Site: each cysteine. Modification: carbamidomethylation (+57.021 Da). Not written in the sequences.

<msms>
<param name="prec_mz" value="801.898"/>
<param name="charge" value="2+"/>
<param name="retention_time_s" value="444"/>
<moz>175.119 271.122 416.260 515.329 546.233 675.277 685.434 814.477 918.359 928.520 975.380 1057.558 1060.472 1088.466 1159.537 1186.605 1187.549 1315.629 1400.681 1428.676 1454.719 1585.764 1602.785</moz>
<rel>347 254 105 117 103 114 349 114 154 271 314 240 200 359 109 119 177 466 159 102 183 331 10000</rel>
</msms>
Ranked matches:
- MREEENEGIVQLR [99%]
Formula: C65H111N21O24S
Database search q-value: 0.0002
Observed mass: 1601.781 Da
Marked peaks: 175.119 (y1), 416.260 (y3), 515.329 (y4), 685.434 (y6), 814.477 (y7), 928.520 (y8), 1057.558 (y9), 1186.605 (y10), 546.233 (b4), 675.277 (b5), 918.359 (b7), 975.380 (b8), 1088.466 (b9), 1428.676 (b12), 1454.719 (y12-NH3), 271.122 (b2-NH3), 1060.472 (a9), 1400.681 (a12), 1602.785 (parent)

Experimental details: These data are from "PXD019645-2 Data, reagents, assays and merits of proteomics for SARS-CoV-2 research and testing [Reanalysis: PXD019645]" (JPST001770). Cleaved with trypsin. MS used: Orbitrap Fusion Lumos.